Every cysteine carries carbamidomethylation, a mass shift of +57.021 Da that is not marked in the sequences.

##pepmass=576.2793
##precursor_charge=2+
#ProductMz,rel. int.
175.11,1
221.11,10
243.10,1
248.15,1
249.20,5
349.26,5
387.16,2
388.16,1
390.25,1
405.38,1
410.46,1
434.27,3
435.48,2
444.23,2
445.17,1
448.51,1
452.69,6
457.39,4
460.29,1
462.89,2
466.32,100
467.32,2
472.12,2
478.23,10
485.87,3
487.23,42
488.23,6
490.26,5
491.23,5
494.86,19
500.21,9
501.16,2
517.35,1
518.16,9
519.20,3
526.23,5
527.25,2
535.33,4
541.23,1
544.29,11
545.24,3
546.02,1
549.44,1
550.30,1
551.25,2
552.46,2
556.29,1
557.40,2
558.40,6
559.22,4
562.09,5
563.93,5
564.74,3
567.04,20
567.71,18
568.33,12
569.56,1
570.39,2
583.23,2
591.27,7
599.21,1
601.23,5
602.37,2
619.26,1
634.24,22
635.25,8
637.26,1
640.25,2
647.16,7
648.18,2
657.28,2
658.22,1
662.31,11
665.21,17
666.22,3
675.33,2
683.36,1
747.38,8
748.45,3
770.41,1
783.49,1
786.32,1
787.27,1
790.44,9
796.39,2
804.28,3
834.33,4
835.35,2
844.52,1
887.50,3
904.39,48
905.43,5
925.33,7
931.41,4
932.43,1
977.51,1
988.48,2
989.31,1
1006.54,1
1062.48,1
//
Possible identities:
1) YGPSLM[+15.9949]PGGTR | confident, 99%
Mods: oxidation on M6
Theoretical neutral mass: 1150.5441 Da
Mass error: -0.0 ppm
Intensity explained: 53%
Precursor neutral mass: 1150.544 Da
Stretches of unproven order: P7-R11
Labelled peaks: 221.11 -> b2; 387.16 -> b4-18; 466.32 -> y9(2+); 487.23 -> y5; 488.23 -> y5 isotope; 490.26 -> a5; 494.86 -> y10(2+); 500.21 -> b5-18; 501.16 -> b5-18 isotope; 518.16 -> b5; 519.20 -> b5 isotope; 567.04 -> prec-18(2+); 634.24 -> y6; 635.25 -> y6 isotope; 647.16 -> b6-18; 648.18 -> b6-18 isotope; 665.21 -> b6; 666.22 -> b6 isotope; 747.38 -> y7; 748.45 -> y7 isotope; 834.33 -> y8; 835.35 -> y8 isotope; 931.41 -> y9; 932.43 -> y9 isotope; 988.48 -> y10; 989.31 -> y10 isotope

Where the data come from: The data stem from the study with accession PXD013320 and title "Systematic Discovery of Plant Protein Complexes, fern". Sampled organism(s): Ceratopteris richardii. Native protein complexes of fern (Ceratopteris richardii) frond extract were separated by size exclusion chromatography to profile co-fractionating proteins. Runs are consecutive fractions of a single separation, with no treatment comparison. Experimental condition: run type: fraction series; material: frond extract; extract: native extract, size exclusion chromatography. For digestion, trypsin was used. Acquisition instrument: Orbitrap Fusion. Low-resolution MS/MS; allow 0.5 m/z on fragment masses.